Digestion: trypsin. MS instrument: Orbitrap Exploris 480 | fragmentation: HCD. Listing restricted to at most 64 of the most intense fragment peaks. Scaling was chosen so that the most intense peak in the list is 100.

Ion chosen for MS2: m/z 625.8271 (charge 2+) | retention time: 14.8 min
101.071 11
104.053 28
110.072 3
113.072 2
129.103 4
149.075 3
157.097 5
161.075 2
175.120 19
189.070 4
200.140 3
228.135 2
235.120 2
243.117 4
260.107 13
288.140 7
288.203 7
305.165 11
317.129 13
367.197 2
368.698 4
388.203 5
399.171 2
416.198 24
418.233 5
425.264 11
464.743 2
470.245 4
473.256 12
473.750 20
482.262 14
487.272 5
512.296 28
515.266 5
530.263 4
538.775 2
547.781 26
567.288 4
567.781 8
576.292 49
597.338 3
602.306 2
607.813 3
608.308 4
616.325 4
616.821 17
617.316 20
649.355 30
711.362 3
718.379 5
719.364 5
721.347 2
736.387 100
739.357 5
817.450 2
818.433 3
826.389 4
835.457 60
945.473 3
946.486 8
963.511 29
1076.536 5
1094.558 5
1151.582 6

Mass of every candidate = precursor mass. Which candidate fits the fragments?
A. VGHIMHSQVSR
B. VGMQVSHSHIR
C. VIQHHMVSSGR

The answer is B. Match counts for b and y ions: 8 for A, 23 for B and 5 for C.

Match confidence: secure, 99%
Identified fragments:
mz,ion
101.071,Q immonium
104.053,M immonium
110.072,H immonium
129.103,a2
157.097,b2
161.075,GM-CO internal
175.120,y1
189.070,GM internal
200.140,QV-CO internal
228.135,QV internal
260.107,MQ internal
288.140,b3
288.203,y2
317.129,GMQ internal
368.698,y6++
388.203,a4
399.171,b4-NH3
416.198,b4
418.233,y7++
425.264,y3
473.256,y8-H2O++
473.750,y8-NH3++
482.262,y8++
487.272,a5
512.296,y4
515.266,b5
530.263,b10-NH3++
538.775,b10++
547.781,y9++
567.288,y10-H2O++
567.781,y10-NH3++
576.292,y10++
616.821,precursor-H2O++
617.316,precursor-NH3++
649.355,y5
711.362,a7
718.379,y6-H2O
719.364,y6-NH3
721.347,b7-H2O
736.387,y6
739.357,b7
817.450,y7-H2O
818.433,y7-NH3
826.389,b8
835.457,y7
946.486,y8-NH3
963.511,y8
1076.536,b10
1094.558,y9
1151.582,y10